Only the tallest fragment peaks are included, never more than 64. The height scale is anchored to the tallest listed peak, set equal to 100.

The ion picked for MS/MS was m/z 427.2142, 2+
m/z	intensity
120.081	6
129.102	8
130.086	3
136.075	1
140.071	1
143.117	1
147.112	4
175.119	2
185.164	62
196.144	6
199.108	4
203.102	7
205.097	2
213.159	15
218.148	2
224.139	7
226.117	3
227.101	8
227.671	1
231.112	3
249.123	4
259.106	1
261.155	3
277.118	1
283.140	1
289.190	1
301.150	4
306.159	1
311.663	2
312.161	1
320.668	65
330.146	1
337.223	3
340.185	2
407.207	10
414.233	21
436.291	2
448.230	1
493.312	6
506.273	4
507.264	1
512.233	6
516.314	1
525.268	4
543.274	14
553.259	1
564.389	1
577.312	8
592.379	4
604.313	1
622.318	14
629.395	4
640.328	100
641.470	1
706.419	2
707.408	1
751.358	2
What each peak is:
  175.12 y1
  306.16 y2
  407.21 y3
  506.27 y4
  577.31 y5
  277.12 b2
  259.11 b2-H2O
  330.15 b3-H2O
  249.12 a2
  120.08 Imm-F
Proposed peptides:
1. EFAVTMR | leaning, 75%
2. another sequence or form | doubtful, 25%

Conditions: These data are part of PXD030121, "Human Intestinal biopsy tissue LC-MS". Sample source (organism): Homo sapiens. Proteomic analysis of colon biopsy tissue from ulcerative colitis patients, comparing responders and non-responders to infliximab, and severe versus mild disease without infliximab history. The aim is to identify candidate drug targets and predictors of non-response to infliximab. The sample: material: colon biopsy tissue; clinical group: severe ulcerative colitis; treatment: none (no infliximab history). The sample was digested using trypsin. Instrument: Orbitrap Exploris 480, HCD.